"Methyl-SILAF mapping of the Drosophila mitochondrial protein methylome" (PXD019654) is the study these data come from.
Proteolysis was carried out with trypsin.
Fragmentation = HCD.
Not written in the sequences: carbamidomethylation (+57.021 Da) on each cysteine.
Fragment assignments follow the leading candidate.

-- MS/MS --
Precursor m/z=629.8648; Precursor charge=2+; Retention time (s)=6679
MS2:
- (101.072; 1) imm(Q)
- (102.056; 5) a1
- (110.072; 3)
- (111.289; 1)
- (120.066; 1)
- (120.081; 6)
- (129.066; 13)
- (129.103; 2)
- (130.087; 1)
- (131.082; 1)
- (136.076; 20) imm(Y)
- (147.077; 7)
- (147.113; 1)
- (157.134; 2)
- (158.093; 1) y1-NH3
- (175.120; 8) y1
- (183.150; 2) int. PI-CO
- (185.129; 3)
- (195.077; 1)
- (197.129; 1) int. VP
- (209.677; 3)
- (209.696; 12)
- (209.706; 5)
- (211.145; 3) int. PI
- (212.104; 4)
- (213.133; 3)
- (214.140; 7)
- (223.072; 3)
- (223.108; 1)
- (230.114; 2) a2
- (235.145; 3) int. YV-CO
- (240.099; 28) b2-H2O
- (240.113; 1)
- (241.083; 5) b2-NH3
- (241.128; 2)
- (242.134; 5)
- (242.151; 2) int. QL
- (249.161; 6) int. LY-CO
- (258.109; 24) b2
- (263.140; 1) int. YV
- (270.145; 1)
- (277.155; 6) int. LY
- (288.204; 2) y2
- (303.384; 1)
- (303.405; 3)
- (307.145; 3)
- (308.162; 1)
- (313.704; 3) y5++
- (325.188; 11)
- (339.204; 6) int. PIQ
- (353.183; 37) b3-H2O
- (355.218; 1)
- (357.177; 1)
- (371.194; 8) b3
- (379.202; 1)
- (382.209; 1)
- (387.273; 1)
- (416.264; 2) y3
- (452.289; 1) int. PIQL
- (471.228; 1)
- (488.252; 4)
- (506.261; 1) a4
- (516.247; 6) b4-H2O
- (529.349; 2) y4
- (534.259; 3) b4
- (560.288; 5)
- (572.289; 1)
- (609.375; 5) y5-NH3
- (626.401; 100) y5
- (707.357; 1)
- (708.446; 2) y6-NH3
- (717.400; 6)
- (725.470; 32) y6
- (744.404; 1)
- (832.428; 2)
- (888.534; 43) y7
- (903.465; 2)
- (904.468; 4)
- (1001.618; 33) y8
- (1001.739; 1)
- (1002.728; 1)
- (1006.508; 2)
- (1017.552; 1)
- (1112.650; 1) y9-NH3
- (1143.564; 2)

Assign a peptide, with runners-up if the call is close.
EQLYVPIQLR
Assignment confidence: near certain

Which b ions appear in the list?
b2, b3 and b4.

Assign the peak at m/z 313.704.
At m/z 313.704 the ion is y5++, which denotes the last 5 residues (PIQLR), charge 2+.